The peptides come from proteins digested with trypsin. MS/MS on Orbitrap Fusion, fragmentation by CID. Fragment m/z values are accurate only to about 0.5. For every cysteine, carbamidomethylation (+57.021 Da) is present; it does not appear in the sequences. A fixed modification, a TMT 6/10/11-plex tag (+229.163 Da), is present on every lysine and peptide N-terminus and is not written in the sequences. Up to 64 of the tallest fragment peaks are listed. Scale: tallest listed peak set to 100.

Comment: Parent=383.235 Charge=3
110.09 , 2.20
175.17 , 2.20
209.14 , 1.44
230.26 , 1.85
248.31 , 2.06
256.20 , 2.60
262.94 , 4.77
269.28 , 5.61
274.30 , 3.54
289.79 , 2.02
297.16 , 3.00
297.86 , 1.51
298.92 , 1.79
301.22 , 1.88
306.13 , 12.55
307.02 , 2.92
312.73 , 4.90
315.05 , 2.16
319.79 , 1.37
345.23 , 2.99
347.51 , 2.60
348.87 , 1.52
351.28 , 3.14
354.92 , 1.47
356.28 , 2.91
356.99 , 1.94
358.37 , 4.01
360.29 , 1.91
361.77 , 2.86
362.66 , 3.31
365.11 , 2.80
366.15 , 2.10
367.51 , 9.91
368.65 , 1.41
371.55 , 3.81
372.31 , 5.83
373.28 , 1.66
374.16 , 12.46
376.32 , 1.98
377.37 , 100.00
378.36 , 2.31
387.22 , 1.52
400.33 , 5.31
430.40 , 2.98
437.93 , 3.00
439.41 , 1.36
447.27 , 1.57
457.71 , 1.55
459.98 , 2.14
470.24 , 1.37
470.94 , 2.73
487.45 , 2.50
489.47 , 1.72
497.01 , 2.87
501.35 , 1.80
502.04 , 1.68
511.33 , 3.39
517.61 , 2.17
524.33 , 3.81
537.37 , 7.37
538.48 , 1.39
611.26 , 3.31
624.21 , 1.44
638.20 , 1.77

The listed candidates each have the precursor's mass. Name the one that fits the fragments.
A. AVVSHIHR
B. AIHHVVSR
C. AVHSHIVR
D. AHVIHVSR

Answer: C
b and y ions that find a matching peak: 5 for A, 7 for B, 15 for C and 8 for D.

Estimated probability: 0.99
Peak assignments:
  175.17 y1
  274.30 y2
  524.33 y4
  306.13 y5²⁺
  400.33 b2
  537.37 b3
  312.73 b4²⁺
  437.93 b6²⁺
  487.45 b7²⁺
  256.20 y2-H2O
  377.37 precursor-H2O³⁺
  110.09 imm H
  538.48 b3+i